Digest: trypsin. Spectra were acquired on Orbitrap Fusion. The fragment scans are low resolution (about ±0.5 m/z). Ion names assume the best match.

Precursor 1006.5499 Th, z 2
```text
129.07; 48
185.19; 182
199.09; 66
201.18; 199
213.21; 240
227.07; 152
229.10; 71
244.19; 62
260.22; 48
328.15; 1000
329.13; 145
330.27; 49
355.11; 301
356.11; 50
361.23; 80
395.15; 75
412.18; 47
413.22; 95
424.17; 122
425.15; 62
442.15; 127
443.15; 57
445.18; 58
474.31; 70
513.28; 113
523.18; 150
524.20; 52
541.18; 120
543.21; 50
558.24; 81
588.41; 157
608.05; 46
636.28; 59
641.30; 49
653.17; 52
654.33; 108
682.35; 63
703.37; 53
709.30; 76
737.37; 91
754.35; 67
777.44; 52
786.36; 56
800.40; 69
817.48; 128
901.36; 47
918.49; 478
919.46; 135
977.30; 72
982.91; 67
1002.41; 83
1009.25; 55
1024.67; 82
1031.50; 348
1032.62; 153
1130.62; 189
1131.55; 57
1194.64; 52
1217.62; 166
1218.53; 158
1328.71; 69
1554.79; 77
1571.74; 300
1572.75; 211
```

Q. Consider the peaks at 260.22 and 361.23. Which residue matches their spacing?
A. Peak-to-peak difference 101.01; matches threonine (T), residue mass 101.05.

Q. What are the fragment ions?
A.
y2 +LK 260.22
y3 +T 361.23
y4 +L 474.31
y5 +N 588.41
y6 +D 703.37
y7 +N 817.48
y8 +T 918.49
y9 +I 1031.50
y10 +V 1130.62
y11 +S 1217.62
y14 +PEQ 1571.74
y14++ 786.36
b2 +VL 213.21
b3 +D 328.15
y1-H2O 129.07
y7-NH3 800.40
y8-NH3 901.36
y12-NH3 1328.71
y14-NH3 1554.79
b4-NH3 424.17
b7-H2O 777.44
a2 185.19
a4 413.22
y8 isotope 919.46
y9 isotope 1032.62
y10 isotope 1131.55
y11 isotope 1218.53
y14 isotope 1572.75

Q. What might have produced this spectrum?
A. VLDIPEQSVITNDNLTLK
Assignment confidence: high
Runners-up: n/a

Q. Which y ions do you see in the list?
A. y2, y3, y4, y5, y6, y7, y8, y9, y10, y11 and y14.

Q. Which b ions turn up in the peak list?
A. b2 and b3.